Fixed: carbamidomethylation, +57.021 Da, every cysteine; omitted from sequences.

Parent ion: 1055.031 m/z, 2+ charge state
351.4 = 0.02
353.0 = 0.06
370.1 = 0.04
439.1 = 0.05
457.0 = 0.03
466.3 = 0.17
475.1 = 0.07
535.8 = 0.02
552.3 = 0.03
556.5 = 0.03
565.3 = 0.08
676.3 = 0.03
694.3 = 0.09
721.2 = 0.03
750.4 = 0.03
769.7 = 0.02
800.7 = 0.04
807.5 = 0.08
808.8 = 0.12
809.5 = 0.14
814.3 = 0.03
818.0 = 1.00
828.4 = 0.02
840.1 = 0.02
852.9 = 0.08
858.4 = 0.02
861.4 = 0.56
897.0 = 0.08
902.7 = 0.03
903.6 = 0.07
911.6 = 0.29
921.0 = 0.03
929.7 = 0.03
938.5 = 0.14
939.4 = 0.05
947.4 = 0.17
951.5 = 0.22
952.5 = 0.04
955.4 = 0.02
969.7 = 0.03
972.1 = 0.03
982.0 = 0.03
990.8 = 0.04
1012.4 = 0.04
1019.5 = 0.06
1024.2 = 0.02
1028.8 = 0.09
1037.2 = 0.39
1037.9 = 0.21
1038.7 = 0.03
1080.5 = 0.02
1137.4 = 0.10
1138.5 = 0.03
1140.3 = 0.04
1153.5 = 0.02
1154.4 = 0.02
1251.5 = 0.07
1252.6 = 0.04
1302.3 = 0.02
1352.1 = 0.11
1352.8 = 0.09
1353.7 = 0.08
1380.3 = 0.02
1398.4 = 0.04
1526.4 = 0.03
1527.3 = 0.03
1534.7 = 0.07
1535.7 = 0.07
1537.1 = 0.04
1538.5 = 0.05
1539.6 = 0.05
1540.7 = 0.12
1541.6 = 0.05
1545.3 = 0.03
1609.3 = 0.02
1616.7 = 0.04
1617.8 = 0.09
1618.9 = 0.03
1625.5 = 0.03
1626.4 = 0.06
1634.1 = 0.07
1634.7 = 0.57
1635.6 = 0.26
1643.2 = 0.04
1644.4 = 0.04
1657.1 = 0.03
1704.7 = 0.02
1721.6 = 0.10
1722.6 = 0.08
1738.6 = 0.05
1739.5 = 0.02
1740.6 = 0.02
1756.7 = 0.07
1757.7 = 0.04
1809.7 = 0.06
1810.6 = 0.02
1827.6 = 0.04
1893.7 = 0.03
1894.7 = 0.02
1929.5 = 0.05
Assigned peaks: 353.0 y3 | 466.3 y4 | 565.3 y5 | 694.3 y6 | 807.5 y7 | 951.5 y9 | 1080.5 y10 | 1137.4 y11 | 1251.5 y12 | 1352.8 y13 | 1634.7 y16 | 818.0 y16²⁺ | 861.4 y17²⁺ | 897.0 y18²⁺ | 947.4 y19²⁺ | 475.1 b5 | 858.4 b9 | 1756.7 b18 | 676.3 y6-H2O | 1616.7 y16-H2O | 1617.8 y16-NH3 | 808.8 y16-H2O²⁺ | 1704.7 y17-NH3 | 938.5 y19-H2O²⁺ | 370.1 b4-H2O | 457.0 b5-H2O | 955.4 b10-NH3 | 1012.4 b11-NH3 | 1140.3 b12-H2O | 1809.7 b19-H2O | 952.5 y9 13C | 1138.5 y11 13C | 1252.6 y12 13C | 1353.7 y13 13C | 1618.9 y16-NH3 13C | 1635.6 y16 13C | 1757.7 b18 13C | 1810.6 b19-H2O 13C
Candidate peptides:
* SQTASPGQTNGEGSLEVLATR[Label:13C(6)] | confident, 99%
Modifications: a heavy SILAC label on R21 | Molecular formula: C79[13C]6H143N27O35 | Calculated monoisotopic mass: 2108.0441 Da | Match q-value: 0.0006 | Protein: PDZ and LIM domain protein 2 (Pdlim2, Q8R1G6) | Position in protein: 83-103 | Taxon: Mus musculus | Neutral mass: 2108.047 Da

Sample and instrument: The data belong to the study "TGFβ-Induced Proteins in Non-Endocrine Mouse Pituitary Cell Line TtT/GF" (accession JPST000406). Source species: Mus musculus. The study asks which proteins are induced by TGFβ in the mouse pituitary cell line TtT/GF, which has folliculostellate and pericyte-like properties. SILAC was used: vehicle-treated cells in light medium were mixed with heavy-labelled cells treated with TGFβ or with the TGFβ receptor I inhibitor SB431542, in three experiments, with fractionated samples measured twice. Protease used: trypsin. Measurements were performed with LTQ Orbitrap as the instrument. Expect fragment mass errors of up to 0.5 m/z.